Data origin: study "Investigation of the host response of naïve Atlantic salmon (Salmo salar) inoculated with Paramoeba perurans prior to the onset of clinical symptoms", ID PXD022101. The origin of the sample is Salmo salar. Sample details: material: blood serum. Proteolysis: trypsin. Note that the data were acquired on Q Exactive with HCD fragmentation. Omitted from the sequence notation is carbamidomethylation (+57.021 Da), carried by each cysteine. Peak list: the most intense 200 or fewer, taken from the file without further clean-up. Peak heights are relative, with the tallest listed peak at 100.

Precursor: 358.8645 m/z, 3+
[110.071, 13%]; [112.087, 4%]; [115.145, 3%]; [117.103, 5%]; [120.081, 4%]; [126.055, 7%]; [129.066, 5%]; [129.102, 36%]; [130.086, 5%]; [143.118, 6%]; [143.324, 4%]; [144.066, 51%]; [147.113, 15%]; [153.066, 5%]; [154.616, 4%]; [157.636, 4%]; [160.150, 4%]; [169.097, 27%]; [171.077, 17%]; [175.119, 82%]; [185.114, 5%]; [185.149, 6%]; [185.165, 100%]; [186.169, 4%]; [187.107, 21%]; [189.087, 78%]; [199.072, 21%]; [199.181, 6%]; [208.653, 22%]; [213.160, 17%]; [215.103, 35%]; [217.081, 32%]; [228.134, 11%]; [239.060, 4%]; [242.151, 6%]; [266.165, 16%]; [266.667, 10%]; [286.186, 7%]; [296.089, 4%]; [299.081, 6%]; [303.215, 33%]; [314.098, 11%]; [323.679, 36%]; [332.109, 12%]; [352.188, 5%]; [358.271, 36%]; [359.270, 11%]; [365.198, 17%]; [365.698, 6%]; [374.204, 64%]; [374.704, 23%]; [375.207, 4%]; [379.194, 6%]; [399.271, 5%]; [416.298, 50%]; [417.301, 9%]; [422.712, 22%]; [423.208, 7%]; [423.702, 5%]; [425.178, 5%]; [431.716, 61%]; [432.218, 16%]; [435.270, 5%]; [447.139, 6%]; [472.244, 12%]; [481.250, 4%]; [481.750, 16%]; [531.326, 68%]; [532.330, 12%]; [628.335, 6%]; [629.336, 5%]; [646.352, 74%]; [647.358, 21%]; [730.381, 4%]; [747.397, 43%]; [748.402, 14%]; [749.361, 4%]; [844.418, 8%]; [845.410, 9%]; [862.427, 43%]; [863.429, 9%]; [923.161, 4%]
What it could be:
1. IVDTDDLKR - confident, 99%
Theoretical neutral mass: 1073.5717 Da
Share of listed intensity explained: 75%
Cleavages seen: 8 of 8
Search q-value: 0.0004
Measured neutral mass: 1073.572 Da
Order taken from the database: none
Peak annotations: 112.09 immonium R-NH3; 175.12 y1; 185.17 a2; 186.17 a2 isotope; 187.11 int VD-CO; 189.09 int DT-CO; 199.07 int DT-H2O; 208.65 y3++; 213.16 b2; 215.10 int VD; 217.08 int DT; 266.17 y4++; 266.67 y4++ isotope; 286.19 y2-NH3; 303.22 y2; 314.10 int DTD-H2O; 323.68 y5++; 332.11 int DTD; 365.20 y6-H2O++; 365.70 y6-H2O++ isotope; 374.20 y6++; 374.70 y6++ isotope; 375.21 y6++ 2nd isotope; 399.27 y3-NH3; 416.30 y3; 417.30 y3 isotope; 422.71 y7-H2O++; 431.72 y7++; 432.22 y7++ isotope; 447.14 int DTDD; 472.24 y8-H2O++; 481.25 y8++; 531.33 y4; 532.33 y4 isotope; 628.34 y5-H2O; 629.34 y5-H2O isotope; 646.35 y5; 647.36 y5 isotope; 747.40 y6; 748.40 y6 isotope; 844.42 y7-H2O; 862.43 y7; 863.43 y7 isotope